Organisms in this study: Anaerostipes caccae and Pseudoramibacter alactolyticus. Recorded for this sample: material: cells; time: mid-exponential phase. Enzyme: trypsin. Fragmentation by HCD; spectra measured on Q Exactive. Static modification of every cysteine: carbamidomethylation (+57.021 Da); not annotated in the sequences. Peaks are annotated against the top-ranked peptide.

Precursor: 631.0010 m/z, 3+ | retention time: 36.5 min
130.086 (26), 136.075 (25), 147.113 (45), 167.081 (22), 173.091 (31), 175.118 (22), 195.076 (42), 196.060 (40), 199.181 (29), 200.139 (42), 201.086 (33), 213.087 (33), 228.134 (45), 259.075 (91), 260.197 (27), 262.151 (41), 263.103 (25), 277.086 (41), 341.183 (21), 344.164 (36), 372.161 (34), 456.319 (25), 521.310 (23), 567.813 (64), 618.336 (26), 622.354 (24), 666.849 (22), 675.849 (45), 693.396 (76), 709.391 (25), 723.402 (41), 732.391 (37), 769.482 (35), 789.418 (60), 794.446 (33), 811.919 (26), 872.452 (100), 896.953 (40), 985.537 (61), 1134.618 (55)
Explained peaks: 130.086 [y1-17] | 147.113 [y1] | 173.091 [a2] | 200.139 [internal KA] | 201.086 [b2] | 213.087 [internal PD] | 228.134 [internal IN] | 260.197 [y2] | 341.183 [internal PDK] | 567.813 [y11^2] | 618.336 [y12^2] | 622.354 [y6] | 666.849 [y13-18^2] | 675.849 [y13^2] | 723.402 [y7] | 732.391 [y14^2] | 789.418 [y15^2] | 794.446 [y8] | 1134.618 [y11]
Proposed peptide: EAINIDTPDKATGGFTLK
ID confidence: secure
Calculated mass: 1889.9735 Da
Error: +4.1 ppm
Intensity explained: 45%
Bonds covered: 11 of 17
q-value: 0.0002
Protein: Right handed beta helix domain-containing protein (ANACAC_02641, B0MGD0)
Location: 202-219
Order taken from the database: E1-A2, P8-K10, G13-T16